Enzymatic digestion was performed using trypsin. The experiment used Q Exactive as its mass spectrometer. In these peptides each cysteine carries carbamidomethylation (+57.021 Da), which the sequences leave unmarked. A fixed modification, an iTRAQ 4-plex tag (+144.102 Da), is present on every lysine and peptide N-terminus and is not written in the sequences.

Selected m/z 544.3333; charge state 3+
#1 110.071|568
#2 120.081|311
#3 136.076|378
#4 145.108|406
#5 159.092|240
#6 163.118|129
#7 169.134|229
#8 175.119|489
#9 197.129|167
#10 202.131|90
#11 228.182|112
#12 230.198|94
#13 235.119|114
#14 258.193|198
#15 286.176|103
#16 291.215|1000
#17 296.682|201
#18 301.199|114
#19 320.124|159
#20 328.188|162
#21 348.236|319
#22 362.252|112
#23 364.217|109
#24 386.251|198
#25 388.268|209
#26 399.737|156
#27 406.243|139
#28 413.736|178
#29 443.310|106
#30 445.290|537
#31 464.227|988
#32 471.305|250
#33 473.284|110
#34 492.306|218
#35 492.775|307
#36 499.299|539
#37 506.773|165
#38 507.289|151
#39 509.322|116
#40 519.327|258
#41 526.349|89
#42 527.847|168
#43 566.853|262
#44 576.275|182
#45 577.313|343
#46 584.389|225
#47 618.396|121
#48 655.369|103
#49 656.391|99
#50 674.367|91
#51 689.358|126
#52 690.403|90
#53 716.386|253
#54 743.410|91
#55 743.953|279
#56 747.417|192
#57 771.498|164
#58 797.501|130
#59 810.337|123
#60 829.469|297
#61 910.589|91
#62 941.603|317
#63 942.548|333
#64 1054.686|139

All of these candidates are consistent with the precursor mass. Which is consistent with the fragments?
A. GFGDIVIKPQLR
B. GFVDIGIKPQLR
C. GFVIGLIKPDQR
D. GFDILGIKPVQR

Candidate D: GFDILGIKPVQR. Matched fragment ions of the b and y series: 2 for A, 2 for B, 2 for C and 14 for D.

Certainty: 0.99
Peak labels: 120.08 [immonium F], 145.11 [intact tag], 175.12 [y1], 202.13 [b1], 386.25 [y5++], 443.31 [internal GIK], 464.23 [b3], 471.31 [y7++], 499.30 [y4], 527.85 [y8++], 566.85 [b8++], 577.31 [b4], 584.39 [y9++], 747.42 [b6], 771.50 [y5], 941.60 [y7], 1054.69 [y8]